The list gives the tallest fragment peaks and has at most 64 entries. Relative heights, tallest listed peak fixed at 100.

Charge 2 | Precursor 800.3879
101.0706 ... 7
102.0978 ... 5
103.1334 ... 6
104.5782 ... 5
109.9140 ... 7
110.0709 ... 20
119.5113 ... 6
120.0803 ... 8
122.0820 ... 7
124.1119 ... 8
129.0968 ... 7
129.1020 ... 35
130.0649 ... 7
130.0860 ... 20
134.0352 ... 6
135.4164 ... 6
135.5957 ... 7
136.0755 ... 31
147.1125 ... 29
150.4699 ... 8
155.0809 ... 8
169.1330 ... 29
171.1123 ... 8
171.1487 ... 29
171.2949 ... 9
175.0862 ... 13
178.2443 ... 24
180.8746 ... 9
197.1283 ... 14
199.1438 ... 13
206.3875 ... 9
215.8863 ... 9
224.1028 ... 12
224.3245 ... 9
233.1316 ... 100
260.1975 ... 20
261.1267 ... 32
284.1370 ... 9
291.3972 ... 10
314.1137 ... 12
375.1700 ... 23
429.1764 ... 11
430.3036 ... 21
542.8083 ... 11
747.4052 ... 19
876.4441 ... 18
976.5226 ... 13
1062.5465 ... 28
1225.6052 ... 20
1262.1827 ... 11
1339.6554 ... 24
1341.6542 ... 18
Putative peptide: M[+15.9949]INYSVEW[+15.9949]DGILK
Reliability: favoured
Measured neutral mass: 1598.761 Da
Fragment matches: [(129.1020, "y1-H2O"), (130.0860, "y1-NH3"), (136.0755, "imm(Y)"), (147.1125, "y1"), (171.1123, "GI internal"), (197.1283, "b2-CH4SO"), (233.1316, "a2"), (260.1975, "y2"), (261.1267, "b2"), (375.1700, "b3"), (430.3036, "y4"), (747.4052, "y6"), (876.4441, "y7"), (1062.5465, "y9"), (1225.6052, "y10"), (1339.6554, "y11")]

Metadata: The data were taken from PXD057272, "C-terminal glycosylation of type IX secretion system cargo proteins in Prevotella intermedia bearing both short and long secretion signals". Sample source (organism): Prevotella intermedia ATCC 25611 = DSM 20706. Experimental condition: strain: ATCC 25611; medium: brain-heart infusion and tryptic soy broth with hemin, vitamin K and cysteine; time: 24 h growth. Digestion of the proteins employed trypsin. MS used: Orbitrap Fusion Lumos.